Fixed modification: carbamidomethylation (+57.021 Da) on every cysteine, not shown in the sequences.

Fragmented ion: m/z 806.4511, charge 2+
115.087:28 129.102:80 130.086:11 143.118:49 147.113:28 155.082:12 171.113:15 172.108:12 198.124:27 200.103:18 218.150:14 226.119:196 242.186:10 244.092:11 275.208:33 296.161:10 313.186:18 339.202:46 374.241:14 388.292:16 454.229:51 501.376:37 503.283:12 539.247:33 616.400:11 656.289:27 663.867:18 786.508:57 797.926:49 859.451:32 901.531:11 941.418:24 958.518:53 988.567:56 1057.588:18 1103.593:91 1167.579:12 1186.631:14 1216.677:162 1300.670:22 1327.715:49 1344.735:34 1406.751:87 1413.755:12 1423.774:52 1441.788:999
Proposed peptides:
  AVPQLDSDGLDLLKK, confident
Modifications: none
Formula: C71H122N18O24
Theoretical neutral mass: 1610.8879 Da
Error: -0.2 ppm
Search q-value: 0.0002
Protein: Protein kinase domain-containing protein (NEMVEDRAFT_v1g228964, A7RXS1)
Location: 251-265
Residues the ladder does not order: A1-V2, G9-L10
Peak identities: y1-H2O = 129.102, y1-NH3 = 130.086, a2 = 143.118, y1 = 147.113, b2 = 171.113, internal PQ-CO = 198.124, internal PQ = 226.119, internal LK = 242.186, y2 = 275.208, internal PQL = 339.202, y3 = 388.292, internal PQLD = 454.229, y4 = 501.376, y5 = 616.400, internal PQLDSD = 656.289, y12-H2O^2 = 663.867, y7 = 786.508, y8 = 901.531, y9 = 988.567, y10 = 1103.593, y11 = 1216.677, y12-NH3 = 1327.715, y12 = 1344.735, y13-H2O = 1423.774, y13 = 1441.788

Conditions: This sample is of Nematostella vectensis origin. Proteolysis was carried out with trypsin. Spectra from Q Exactive. Charge deconvolution was applied to those fragments whose charge was readable.